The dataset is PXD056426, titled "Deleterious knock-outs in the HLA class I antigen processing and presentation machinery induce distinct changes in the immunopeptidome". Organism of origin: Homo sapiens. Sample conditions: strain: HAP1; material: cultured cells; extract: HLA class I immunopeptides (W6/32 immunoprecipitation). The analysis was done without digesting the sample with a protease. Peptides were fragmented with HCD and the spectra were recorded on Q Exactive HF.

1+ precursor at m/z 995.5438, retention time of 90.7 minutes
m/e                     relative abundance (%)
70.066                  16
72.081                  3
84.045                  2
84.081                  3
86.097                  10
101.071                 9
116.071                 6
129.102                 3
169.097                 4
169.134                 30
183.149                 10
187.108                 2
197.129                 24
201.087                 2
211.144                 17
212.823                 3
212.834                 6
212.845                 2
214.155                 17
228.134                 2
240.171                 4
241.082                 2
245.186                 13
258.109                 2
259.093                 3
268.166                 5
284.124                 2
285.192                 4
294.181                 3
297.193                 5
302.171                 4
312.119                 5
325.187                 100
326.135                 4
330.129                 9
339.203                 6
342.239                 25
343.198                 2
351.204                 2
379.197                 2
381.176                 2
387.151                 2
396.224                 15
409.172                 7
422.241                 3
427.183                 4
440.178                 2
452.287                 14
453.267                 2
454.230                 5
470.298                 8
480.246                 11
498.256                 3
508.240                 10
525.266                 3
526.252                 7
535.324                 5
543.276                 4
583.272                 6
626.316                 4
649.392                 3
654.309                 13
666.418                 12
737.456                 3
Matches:
1. EEAPVQPIL, 99%
Theoretical neutral mass: 994.5335 Da
Precursor error: +3.0 ppm
Matched intensity: 60%
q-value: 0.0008
Protein's organism: Homo sapiens
Measured neutral mass: 994.537 Da
Fragment assignments:
70.066 → imm. P
72.081 → imm. V
84.045 → imm. E-H2O
86.097 → imm. L/I
101.071 → imm. Q
245.186 → y(2)
259.093 → b(2)
268.166 → int(APV)
325.187 → int(PVQ)
330.129 → b(3)
339.203 → int(QPI)
342.239 → y(3)
396.224 → int(APVQ)
409.172 → b(4)-H2O
422.241 → int(PVQP)
427.183 → b(4)
452.287 → y(4)-H2O
453.267 → y(4)-NH3
470.298 → y(4)
498.256 → a(5)
508.240 → b(5)-H2O
526.252 → b(5)
535.324 → int(PVQPI)
626.316 → a(6)
649.392 → y(6)-NH3
654.309 → b(6)
666.418 → y(6)
737.456 → y(7)